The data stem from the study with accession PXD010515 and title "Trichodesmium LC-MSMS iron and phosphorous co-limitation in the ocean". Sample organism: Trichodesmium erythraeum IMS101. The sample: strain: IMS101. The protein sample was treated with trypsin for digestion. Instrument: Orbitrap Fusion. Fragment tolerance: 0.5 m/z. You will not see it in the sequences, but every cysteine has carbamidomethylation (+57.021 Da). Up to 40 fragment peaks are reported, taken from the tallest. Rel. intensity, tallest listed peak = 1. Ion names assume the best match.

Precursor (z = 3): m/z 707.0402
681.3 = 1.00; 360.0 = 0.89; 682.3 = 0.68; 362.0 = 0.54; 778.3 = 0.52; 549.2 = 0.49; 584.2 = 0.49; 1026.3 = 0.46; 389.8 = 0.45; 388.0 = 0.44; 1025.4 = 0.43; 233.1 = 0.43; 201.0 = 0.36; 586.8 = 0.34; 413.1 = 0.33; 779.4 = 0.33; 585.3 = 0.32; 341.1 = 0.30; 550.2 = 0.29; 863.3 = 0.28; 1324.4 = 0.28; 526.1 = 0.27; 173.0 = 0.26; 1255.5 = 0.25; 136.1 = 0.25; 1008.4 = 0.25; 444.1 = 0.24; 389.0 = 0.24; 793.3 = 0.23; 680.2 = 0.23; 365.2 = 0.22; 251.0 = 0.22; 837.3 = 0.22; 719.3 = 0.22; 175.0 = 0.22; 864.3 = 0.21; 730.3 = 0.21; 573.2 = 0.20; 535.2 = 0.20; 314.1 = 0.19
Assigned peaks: 136.1 is imm(Y), 341.1 is y6++, 388.0 is y3, 389.8 is y7++, 413.1 is b4, 526.1 is b5, 584.2 is y5, 681.3 is y6, 778.3 is y7, 779.4 is y7 M+1, 863.3 is b8, 1008.4 is b9-H2O, 1026.3 is b9, 1324.4 is b12-NH3
Ranked matches:
#1 (-17.03)-QTAEIIHSYLDSPPPVQIK (confidence 99%)
Mods: cyclisation to pyroglutamate on the N-terminus
Bonds covered: 8 of 18
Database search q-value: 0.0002
From protein: Phosphoglycerate mutase (Tery_2181, Q113B2)
Residues: 63-81
Organism: Trichodesmium erythraeum